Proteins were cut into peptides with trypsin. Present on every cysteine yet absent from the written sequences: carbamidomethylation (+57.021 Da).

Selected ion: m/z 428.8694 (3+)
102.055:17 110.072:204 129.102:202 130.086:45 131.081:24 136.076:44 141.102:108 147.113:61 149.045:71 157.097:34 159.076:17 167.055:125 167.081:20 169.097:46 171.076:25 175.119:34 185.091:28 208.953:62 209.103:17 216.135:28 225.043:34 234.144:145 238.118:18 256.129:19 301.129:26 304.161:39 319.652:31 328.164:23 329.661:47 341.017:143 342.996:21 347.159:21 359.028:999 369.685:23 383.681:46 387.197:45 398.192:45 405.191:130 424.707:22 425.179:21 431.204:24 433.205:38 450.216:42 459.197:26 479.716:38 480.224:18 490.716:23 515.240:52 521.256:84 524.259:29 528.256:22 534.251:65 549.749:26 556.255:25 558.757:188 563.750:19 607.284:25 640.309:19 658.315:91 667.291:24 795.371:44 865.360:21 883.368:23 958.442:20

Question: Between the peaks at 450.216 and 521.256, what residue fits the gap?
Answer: The gap equals 71.040 and corresponds to alanine (A), which has a residue mass of 71.037.

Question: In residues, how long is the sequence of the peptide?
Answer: The peptide is 12 residues long.

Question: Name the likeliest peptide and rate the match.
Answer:
1) APSAYHHASESK: 0.99

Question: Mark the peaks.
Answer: {"147.113": "y1", "234.144": "y2", "450.216": "y4", "521.256": "y5", "658.315": "y6", "329.661": "y6^2", "795.371": "y7", "398.192": "y7^2", "958.442": "y8", "515.240": "y9^2", "558.757": "y10^2", "607.284": "y11^2", "405.191": "y11^3", "169.097": "b2", "256.129": "b3", "129.102": "y1-18", "130.086": "y1-17", "216.135": "y2-18", "640.309": "y6-18", "549.749": "y10-18^2", "238.118": "b3-18", "141.102": "a2", "425.179": "HASE internal", "459.197": "SAYH internal", "556.255": "PSAYH internal", "102.055": "E immonium", "110.072": "H immonium", "136.076": "Y immonium"}
Probable co-eluting peptide: RTEHNQVGEKTEER [z=4] - y1 175.119, y2 304.161, b3 387.197, y3 433.205, b4 524.259, y4 534.251